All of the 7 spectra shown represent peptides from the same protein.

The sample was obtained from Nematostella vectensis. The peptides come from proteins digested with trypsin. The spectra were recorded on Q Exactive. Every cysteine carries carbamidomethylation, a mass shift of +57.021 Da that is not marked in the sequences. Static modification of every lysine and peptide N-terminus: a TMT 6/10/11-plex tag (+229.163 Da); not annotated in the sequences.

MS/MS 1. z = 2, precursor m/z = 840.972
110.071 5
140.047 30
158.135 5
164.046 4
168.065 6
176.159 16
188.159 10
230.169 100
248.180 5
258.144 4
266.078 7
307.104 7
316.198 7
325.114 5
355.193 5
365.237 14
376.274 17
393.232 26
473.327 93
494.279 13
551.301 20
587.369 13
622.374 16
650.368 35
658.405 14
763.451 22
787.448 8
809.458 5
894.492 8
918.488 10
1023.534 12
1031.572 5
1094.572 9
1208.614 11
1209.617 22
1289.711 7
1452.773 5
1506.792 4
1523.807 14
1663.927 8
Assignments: y(1) (376.27), y(2) (473.33), y(3) (587.37), y(4) (658.41), y(5) (787.45), y(6) (918.49), y(7) (1031.57), b(1) (393.23), b(2) (494.28), b(3) (551.30), b(4) (650.37), b(5) (763.45), b(6) (894.49), b(7) (1023.53), b(8) (1094.57), b(9) (1208.61), a(1) (365.24), a(4) (622.37), int. TGV (258.14), whole tag (230.17)
Rank 1: YTGVIMEANPK
Probability: 99%

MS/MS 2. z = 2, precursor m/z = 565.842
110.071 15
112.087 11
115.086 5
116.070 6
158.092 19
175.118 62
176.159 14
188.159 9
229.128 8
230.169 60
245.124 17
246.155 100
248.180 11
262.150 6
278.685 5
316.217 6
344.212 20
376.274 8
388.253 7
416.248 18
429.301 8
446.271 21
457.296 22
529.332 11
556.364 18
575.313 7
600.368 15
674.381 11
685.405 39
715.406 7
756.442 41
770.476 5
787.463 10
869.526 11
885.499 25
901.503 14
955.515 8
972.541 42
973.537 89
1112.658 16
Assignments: y(1) (175.12), y(2) (262.15), y(4) (446.27), y(5) (575.31), y(6) (674.38), y(7) (787.46), b(1) (344.21), b(2) (457.30), b(3) (556.36), b(4) (685.41), b(5) (756.44), b(6) (869.53), y(1)-NH3 (158.09), y(2)-NH3 (245.12), a(1) (316.22), a(2) (429.30), immonium R-NH3 (112.09), whole tag (230.17)
Rank 1: NLVEALSR
Probability: 99%

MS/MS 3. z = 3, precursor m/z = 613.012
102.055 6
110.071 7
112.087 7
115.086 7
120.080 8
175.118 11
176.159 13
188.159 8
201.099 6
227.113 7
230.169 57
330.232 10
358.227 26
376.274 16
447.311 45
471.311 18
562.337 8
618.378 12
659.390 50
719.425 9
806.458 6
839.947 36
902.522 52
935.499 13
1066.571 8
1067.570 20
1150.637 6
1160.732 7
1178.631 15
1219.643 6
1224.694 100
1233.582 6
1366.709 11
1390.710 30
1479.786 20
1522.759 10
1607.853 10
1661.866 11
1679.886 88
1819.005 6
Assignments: y(1) (376.27), y(2) (447.31), y(3) (562.34), y(4) (659.39), y(6) (902.52), y(9) (1219.64), y(10) (1366.71), y(11) (1479.79), b(1) (358.23), b(2) (471.31), b(3) (618.38), b(4) (719.43), b(5) (806.46), b(6) (935.50), b(8) (1178.63), b(10) (1390.71), a(1) (330.23), a(8) (1150.64), immonium E (102.06), immonium R-NH3 (112.09), immonium F (120.08), whole tag (230.17)
Rank 1: QLFTSESRPDAK
Probability: 99%

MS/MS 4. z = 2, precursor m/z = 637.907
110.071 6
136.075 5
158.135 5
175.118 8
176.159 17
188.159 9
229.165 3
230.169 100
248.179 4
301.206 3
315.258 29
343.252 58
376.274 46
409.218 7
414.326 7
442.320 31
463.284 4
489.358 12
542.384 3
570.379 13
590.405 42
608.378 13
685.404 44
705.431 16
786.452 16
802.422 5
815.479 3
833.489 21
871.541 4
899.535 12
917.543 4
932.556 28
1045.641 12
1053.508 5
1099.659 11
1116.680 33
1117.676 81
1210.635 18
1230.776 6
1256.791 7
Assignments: y(1) (376.27), y(2) (489.36), y(3) (590.41), y(4) (705.43), y(5) (833.49), y(6) (932.56), b(1) (343.25), b(2) (442.32), b(3) (570.38), b(4) (685.40), b(5) (786.45), b(6) (899.54), y(5)-H2O (815.48), a(1) (315.26), a(2) (414.33), a(3) (542.38), a(6) (871.54), whole tag (230.17)
Rank 1: LVQDTIK
Probability: 99%

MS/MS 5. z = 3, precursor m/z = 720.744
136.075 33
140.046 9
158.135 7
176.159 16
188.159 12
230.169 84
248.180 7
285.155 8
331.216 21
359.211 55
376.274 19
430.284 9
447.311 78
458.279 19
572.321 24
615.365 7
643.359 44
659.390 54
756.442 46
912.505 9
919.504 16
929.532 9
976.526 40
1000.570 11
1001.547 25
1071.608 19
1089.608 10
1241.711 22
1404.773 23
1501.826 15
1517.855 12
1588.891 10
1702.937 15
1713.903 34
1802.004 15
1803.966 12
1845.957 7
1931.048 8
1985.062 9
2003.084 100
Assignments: y(1) (376.27), y(2) (447.31), y(4) (659.39), y(7) (929.53), y(8) (1000.57), y(9) (1071.61), y(11) (1241.71), y(12) (1404.77), y(13) (1517.86), y(14) (1588.89), y(15) (1702.94), y(16) (1802.00), b(1) (359.21), b(2) (458.28), b(3) (572.32), b(4) (643.36), b(5) (756.44), b(6) (919.50), b(7) (976.53), b(8) (1089.61), b(13) (1501.83), b(15) (1713.90), y(7)-NH3 (912.51), a(1) (331.22), a(2) (430.28), a(4) (615.37), int. VNA (285.16), immonium Y (136.08), whole tag (230.17)
Rank 1: EVNALYGIAAGGRPDAK
Probability: 99%

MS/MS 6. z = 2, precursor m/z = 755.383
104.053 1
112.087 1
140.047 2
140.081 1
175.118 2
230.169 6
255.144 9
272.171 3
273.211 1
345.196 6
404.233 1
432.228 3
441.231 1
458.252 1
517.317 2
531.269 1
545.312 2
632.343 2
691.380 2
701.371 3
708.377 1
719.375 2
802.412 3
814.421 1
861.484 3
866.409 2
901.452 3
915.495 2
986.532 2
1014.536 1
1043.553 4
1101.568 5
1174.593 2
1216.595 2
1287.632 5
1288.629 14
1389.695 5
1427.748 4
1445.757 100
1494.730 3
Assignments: y(1) (175.12), y(2) (272.17), y(5) (531.27), b(1) (345.20), b(2) (432.23), b(3) (545.31), b(4) (632.34), b(5) (719.38), b(6) (866.41), y(2)-NH3 (255.14), y(8)-CH4SO (814.42), y(9)-CH4SO (901.45), y(10)-CH4SO (1014.54), y(11)-CH4SO (1101.57), b(5)-H2O (701.37), b(6)-CH4SO (802.41), b(7)-CH4SO (915.50), b(8)-CH4SO (986.53), b(9)-CH4SO (1043.55), b(10)-CH4SO (1174.59), a(2) (404.23), a(3) (517.32), a(5) (691.38), immonium M (104.05), immonium R-NH3 (112.09), whole tag (230.17)
Rank 1: DSLSSM(ox)IAGMPR
Probability: 99%

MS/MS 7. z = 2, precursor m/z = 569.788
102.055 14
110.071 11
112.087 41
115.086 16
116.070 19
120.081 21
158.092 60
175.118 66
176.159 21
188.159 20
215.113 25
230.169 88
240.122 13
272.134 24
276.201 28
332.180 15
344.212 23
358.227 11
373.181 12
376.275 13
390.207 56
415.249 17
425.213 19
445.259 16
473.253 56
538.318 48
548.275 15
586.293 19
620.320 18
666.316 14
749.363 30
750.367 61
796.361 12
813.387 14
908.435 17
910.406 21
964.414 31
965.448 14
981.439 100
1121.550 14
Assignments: y(1) (175.12), y(4) (390.21), y(6) (666.32), b(1) (344.21), b(2) (473.25), b(3) (620.32), b(4) (749.36), y(1)-NH3 (158.09), y(2)-NH3 (215.11), y(3)-NH3 (272.13), y(4)-NH3 (373.18), a(2) (445.26), immonium E (102.06), immonium R-NH3 (112.09), immonium F (120.08), whole tag (230.17)
Rank 1: NEFETGGR
Probability: 98%

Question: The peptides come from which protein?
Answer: VWFA domain-containing protein (NEMVEDRAFT_v1g207953, A7S7E3).